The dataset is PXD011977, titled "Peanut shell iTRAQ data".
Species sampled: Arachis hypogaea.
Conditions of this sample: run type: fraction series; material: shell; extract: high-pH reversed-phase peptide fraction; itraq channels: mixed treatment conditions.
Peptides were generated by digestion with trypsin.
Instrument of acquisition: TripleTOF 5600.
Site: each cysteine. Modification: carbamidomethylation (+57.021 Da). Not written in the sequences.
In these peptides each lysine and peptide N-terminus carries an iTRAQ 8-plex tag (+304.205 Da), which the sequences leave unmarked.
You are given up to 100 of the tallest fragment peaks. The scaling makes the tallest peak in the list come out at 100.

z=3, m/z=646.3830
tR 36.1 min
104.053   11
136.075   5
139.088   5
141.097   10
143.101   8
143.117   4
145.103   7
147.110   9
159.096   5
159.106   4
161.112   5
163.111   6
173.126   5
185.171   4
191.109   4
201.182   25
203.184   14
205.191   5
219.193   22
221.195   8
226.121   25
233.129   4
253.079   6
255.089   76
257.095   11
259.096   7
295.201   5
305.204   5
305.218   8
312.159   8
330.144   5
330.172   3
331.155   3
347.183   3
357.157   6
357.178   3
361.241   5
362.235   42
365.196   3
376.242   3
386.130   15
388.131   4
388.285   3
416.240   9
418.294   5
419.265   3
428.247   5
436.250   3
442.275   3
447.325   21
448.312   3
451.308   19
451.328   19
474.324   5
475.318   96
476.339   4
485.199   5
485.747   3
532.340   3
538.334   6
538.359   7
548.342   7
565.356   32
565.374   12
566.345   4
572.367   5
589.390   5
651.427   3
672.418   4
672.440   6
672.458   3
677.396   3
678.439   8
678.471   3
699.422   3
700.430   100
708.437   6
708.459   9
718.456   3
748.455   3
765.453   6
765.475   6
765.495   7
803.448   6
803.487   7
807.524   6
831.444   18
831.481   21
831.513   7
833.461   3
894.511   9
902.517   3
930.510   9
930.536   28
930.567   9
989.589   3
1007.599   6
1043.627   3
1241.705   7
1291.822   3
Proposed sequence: GLPQMVIESINK
Reliability: 99%
Modifications: only the fixed ones | Chemical formula: C72[13C]14H149N21[15N]2O24S | Precursor mass error: -0.3 ppm | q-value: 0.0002 | Measured neutral mass: 1936.127 Da | Stretches of unproven order: N11-K12
Fragment annotation: 104.053 is Imm-M | 357.157 is internal PQM | 362.235 is b_1 | 447.325 is a_2 | 475.318 is b_2 | 548.342 is y_2-NH3 | 565.356 is y_2 | 572.367 is b_3 | 678.439 is y_3 | 700.430 is b_4 | 748.455 is y_4-NH3 | 765.475 is y_4 | 831.481 is b_5 | 894.511 is y_5 | 930.536 is b_6 | 989.589 is y_6-H2O | 1007.599 is y_6 | 1043.627 is b_7 | 1241.705 is b_9-H2O